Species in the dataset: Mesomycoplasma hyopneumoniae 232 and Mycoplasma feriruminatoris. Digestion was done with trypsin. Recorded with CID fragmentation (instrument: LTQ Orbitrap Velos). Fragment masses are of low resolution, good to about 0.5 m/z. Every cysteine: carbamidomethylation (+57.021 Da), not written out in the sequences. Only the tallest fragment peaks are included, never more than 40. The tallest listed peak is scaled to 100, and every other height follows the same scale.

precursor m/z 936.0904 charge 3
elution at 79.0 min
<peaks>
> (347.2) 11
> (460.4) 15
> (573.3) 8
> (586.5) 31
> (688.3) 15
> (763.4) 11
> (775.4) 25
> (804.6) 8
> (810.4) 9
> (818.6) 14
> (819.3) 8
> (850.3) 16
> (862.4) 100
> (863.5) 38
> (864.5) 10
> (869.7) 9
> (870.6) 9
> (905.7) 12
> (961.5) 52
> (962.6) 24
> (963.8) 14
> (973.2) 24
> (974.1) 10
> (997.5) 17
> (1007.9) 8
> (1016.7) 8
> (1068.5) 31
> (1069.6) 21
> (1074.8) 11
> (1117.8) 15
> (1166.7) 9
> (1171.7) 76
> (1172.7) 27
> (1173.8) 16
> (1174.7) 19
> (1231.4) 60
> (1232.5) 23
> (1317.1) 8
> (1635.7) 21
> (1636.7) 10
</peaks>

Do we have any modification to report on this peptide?
None to report.

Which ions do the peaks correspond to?
347.2: y3; 460.4: y4; 573.3: y5; 688.3: y6; 775.4: y7; 862.4: y8; 961.5: y9; 1074.8: y10; 1171.7: y11; 586.5: y11 2+; 905.7: y16 2+; 763.4: b6; 850.3: b7; 997.5: b8; 1068.5: b9; 1635.7: b13; 818.6: b13 2+; 973.2: b16 2+; 1016.7: b17 2+; 1117.8: b19 2+; 863.5: y8 M+1; 962.6: y9 M+1; 1069.6: b9 M+1; 1172.7: y11 M+1; 1636.7: b13 M+1

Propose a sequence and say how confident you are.
- REYANESFAYCDEPIVSSDIIGDR	99%

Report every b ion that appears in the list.
b6, b7, b8, b9, b13, b16, b17 and b19.